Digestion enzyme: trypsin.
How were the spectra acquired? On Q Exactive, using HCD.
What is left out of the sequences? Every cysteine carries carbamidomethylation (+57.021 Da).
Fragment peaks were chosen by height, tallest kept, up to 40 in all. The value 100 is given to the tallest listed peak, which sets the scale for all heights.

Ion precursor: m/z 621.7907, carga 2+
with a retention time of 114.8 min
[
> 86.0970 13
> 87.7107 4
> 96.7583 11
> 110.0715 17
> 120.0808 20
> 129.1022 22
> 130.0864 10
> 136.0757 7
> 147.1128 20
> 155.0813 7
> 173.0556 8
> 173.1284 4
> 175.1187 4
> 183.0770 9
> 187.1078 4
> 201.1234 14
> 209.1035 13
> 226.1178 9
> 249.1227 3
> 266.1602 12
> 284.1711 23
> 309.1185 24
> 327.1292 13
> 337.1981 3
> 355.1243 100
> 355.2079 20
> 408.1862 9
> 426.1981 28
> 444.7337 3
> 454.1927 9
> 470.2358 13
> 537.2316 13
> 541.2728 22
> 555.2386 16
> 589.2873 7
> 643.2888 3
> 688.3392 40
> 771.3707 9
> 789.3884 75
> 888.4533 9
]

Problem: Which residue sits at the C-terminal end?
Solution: K (lysine).

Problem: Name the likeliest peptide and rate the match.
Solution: [Gln->pyro-Glu]-QAGDVTFADAHK, 0.99

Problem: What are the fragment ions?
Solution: imm H (110.0715); imm F (120.0808); y1-18 (129.1022); y1-17 (130.0864); y1 (147.1128); a2 (155.0813); internal GD (173.0556); internal VT-28 (173.1284); b2 (183.0770); internal VT (201.1234); internal AH (209.1035); internal TF (249.1227); y2-18 (266.1602); y2 (284.1711); a4 (327.1292); y3-18 (337.1981); b4 (355.1243); y3 (355.2079); a5 (426.1981); y8^2+ (444.7337); b5 (454.1927); y4 (470.2358); b6-18 (537.2316); y5 (541.2728); b6 (555.2386); y6 (688.3392); y7-18 (771.3707); y7 (789.3884); y8 (888.4533)

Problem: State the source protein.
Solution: RRM domain-containing protein (TRIADDRAFT_23659, B3RTL0, Trichoplax adhaerens), residues 126 to 137.

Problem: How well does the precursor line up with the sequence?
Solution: A theoretical m/z of 621.7911 puts the error at -0.7 ppm.

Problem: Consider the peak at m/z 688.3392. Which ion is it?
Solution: Assignment for m/z 688.3392: y6, i.e. the last 6 residues (FADAHK), charge 1+.